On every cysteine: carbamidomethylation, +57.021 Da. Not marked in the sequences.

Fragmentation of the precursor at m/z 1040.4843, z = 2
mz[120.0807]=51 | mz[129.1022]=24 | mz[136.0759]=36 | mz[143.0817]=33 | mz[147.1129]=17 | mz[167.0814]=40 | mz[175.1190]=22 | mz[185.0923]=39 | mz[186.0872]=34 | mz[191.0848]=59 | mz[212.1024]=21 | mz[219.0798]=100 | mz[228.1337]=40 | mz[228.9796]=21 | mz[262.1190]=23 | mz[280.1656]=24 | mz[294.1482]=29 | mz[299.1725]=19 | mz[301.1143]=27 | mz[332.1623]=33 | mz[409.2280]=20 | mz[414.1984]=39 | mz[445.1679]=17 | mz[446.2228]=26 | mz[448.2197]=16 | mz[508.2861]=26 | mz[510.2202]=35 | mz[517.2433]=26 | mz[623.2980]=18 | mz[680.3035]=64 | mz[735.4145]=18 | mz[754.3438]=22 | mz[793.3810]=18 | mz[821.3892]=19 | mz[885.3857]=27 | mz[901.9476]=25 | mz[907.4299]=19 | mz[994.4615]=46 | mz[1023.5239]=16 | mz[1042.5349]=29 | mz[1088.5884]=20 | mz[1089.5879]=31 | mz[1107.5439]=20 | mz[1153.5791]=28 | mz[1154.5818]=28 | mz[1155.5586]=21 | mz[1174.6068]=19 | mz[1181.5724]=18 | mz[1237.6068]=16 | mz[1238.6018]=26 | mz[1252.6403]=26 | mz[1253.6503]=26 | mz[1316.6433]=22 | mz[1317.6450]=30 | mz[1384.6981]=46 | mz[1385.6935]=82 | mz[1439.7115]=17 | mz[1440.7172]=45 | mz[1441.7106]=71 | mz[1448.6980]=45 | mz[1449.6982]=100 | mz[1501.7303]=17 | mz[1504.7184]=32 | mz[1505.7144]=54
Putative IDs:
1. SMLNADPNGPVVMMITDM[+15.9949]K (0.99)
Mods: oxidation on M18
Molecular formula: C86H146N22O29S4
Precursor mass error: +1.5 ppm
Matched intensity: 30%
Backbone bonds with an ion: 11 of 18
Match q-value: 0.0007
Measured neutral mass: 2078.954 Da
Stretches of unproven order: S1-M2, N4-A5, P7-N8, G9-V12, T16-D17
Ions assigned: 147.1129: y1, 294.1482: y2, 510.2202: y4, 623.2980: y5, 754.3438: y6, 885.3857: y7, 1237.6068: y11, 1448.6980: y13, 219.0798: b2, 332.1623: b3, 517.2433: b5, 129.1022: y1-H2O, 446.2228: y4-CH4SO, 821.3892: y7-CH4SO, 1384.6981: y13-CH4SO, 191.0848: a2, 299.1725: internal LNA, 301.1143: internal NAD, 414.1984: internal LNAD

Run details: The sample: organism: Metallosphaera javensis and Candidatus Micrarchaeota ARM-1; material: whole cells; treatment: co-culture with symbiont ARM-1. Digestion was done with trypsin. Acquired on Orbitrap Exploris 480 with HCD.